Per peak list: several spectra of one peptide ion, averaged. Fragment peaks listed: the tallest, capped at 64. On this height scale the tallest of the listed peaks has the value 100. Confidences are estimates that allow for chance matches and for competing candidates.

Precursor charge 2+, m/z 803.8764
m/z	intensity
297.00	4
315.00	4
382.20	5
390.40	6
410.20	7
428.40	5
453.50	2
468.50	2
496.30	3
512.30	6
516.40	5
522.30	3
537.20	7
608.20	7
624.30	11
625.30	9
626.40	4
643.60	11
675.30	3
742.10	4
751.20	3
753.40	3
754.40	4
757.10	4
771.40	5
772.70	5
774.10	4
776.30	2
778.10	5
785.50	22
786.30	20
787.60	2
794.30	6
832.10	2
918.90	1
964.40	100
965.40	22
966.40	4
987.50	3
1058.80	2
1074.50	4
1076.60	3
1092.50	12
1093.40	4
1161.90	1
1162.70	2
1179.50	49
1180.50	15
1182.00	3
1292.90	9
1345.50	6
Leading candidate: ENAISQPNESFQSR
Certainty: near certain
Chemical formula: C66H103N21O26
Calculated monoisotopic mass: 1605.7383 Da
Matched intensity: 57%
Bond coverage: 8 of 13
Order taken from the database: E1-A3, P7-N8, Q12-R14
Identified fragments: 390.40 y3+ +QSR | 537.20 y4+ +F | 624.30 y5+ +S | 753.40 y6+ +E | 964.40 y8+ +PN | 1092.50 y9+ +Q | 1179.50 y10+ +S | 1292.90 y11+ +I | 315.00 b3+ +ENA | 428.40 b4+ +I | 643.60 b6+ +SQ | 1074.50 y9-H2O+ | 297.00 b3-H2O+ | 410.20 b4-H2O+ | 1093.40 y9+ isotope | 1180.50 y10+ isotope

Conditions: The material is from Schizosaccharomyces pombe. MS/MS fragmentation: CID. The fragment scans are low resolution (about ±0.5 m/z).